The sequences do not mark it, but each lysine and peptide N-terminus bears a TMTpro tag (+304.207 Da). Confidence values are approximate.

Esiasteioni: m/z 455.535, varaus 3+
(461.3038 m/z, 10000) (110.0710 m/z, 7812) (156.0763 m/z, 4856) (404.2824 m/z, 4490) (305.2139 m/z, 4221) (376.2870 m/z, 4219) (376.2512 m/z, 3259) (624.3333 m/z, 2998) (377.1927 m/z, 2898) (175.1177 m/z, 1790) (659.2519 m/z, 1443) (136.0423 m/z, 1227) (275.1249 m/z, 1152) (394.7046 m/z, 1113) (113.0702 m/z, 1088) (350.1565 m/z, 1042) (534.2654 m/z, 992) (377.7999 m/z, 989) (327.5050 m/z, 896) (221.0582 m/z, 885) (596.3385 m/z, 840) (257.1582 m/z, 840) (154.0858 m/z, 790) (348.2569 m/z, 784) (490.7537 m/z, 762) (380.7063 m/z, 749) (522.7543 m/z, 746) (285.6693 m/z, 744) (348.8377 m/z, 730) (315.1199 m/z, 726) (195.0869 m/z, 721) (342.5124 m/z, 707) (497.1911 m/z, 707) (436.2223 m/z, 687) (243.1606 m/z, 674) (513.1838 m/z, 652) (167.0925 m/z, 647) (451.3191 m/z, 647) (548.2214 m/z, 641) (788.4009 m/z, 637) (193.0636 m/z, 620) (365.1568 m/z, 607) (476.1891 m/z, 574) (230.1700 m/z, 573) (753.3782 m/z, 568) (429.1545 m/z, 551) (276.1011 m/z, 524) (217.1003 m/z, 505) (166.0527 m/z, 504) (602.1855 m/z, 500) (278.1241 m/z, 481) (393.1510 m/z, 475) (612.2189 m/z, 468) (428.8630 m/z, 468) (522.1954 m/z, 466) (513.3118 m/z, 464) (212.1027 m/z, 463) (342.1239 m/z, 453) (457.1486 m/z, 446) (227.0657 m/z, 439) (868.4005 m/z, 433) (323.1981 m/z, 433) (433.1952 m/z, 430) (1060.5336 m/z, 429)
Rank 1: VGM(diox)EDM(ox)GHH
Estimated confidence: strong
Modifications: dioxidation on M3 and oxidation on M6
Elemental formula: C48[13C]7H86N14[15N]2O20S2
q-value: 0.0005
Protein: Tubulointerstitial nephritis antigen-like (Tinagl1, Q99JR5)
Position in protein: 458-466
Ions assigned: imm H = 110.0710, y1 = 156.0763, internal GH-CO = 167.0925, internal GM(diox)-CO = 193.0636, internal GH = 195.0869, internal GM(diox) = 221.0582, y2-H2O = 275.1249, whole tag = 305.2139, internal M(ox)GH = 342.1239, y3 = 350.1565, a1 = 376.2870, b1 = 404.2824, y4-CH4SO = 433.1952, internal DM(ox)GH = 457.1486, b2 = 461.3038, y4 = 497.1911, y5-CH4SO = 548.2214, a3 = 596.3385, y5 = 612.2189, b3 = 624.3333, b4 = 753.3782, b5 = 868.4005

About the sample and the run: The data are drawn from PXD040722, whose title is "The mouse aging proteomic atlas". The sample derives from Mus musculus. Sample details: strain: C57BL/6J; genotype: wild type; mixed in run: ages 6, 15, 24 and 30 months. Protein digestion was performed with trypsin. Data acquired on Orbitrap Fusion Lumos.